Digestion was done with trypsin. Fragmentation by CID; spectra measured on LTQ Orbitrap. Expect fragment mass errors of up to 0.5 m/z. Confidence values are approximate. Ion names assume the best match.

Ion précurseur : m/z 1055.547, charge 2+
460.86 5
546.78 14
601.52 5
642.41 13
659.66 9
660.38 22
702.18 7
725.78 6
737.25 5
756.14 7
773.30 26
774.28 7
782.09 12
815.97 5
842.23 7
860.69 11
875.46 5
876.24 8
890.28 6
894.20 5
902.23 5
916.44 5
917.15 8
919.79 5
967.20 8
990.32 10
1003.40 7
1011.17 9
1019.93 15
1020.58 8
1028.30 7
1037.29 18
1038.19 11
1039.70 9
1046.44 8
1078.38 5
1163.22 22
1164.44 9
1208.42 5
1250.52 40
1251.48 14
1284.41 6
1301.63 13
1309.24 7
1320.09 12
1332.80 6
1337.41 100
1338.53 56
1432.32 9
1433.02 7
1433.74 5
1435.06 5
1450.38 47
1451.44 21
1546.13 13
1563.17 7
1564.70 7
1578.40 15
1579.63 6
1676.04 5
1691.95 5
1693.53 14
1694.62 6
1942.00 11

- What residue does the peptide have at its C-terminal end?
  Lysine, symbol K.

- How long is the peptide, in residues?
  19 residues long.

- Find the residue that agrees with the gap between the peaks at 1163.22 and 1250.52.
  The difference is 87.30, which corresponds to serine (S), residue mass 87.03.

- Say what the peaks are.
  y12 or b12 at 1337.41; b13 or y13 at 1450.38; y11 at 1250.52; y7 or b7 at 773.30; y6 or y12-H2O^2 at 660.38; y10 at 1163.22; y18^2 at 1019.93; y14 at 1578.40; y11+i at 1251.48; y15 at 1693.53; y17 at 1942.00; p-H2O^2 at 1046.44; b7-NH3 at 756.14; b8-H2O at 842.23; y15+i at 1694.62; y13^2 at 725.78; b11 at 1208.42; y8 at 902.23

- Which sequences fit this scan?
  APTFDQLSSNFEILETGIK
Probability correct: 99%
Competing matches: nothing close

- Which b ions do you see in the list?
  b11.

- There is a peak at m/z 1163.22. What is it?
  m/z 1163.22 corresponds to y10, i.e. the last 10 residues (NFEILETGIK), charge 1+.

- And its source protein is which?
  ATP synthase subunit beta (atpD, A0A2T5IN88), residues 124 to 142.